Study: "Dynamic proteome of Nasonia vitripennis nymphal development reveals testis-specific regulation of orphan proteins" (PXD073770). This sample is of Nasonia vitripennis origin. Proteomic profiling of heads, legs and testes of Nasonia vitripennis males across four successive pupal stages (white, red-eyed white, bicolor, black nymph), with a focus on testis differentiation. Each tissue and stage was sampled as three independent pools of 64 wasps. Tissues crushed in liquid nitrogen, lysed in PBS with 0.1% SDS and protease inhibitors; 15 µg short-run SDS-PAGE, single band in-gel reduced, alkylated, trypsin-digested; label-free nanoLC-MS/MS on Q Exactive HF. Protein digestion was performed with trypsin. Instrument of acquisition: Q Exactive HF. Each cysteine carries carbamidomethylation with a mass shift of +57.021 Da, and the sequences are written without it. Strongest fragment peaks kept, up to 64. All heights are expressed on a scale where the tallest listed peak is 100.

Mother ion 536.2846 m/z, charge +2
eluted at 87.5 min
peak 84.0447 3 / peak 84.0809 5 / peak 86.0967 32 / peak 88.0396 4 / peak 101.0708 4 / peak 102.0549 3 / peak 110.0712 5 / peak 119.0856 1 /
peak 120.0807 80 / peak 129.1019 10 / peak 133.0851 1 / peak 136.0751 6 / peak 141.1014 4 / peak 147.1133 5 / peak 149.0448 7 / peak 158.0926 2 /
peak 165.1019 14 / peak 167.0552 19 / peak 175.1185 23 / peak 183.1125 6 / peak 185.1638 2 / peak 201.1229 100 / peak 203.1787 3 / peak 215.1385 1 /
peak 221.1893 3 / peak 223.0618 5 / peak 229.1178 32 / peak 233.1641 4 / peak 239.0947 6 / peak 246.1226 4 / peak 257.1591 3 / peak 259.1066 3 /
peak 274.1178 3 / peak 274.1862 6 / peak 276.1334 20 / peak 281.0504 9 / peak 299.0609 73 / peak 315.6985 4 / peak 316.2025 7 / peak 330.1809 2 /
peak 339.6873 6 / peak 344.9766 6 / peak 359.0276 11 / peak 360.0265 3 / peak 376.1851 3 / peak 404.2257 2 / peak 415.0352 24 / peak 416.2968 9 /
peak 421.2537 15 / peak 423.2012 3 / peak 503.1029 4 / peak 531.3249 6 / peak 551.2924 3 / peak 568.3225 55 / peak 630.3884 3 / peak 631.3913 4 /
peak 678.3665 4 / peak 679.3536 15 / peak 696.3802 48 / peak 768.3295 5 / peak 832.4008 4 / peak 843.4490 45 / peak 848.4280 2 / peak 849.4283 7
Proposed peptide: DLFQFFVR 99%
Formula: C53H74N12O12 | Explained intensity: 62% | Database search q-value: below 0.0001 | Order taken from the database: D1-L2
Peak assignments: imm(Q-NH3) at 84.0447; imm(L/I) at 86.0967; a1 at 88.0396; imm(Q) at 101.0708; imm(F) at 120.0807; y1-NH3 at 158.0926; y1 at 175.1185; a2 at 201.1229; b2 at 229.1178; y2-NH3 at 257.1591; y2 at 274.1862; int. FQ at 276.1334; b3 at 376.1851; y3-NH3 at 404.2257; y3 at 421.2537; int. FQF at 423.2012; y4-NH3 at 551.2924; y4 at 568.3225; y5-NH3 at 679.3536; y5 at 696.3802; y6 at 843.4490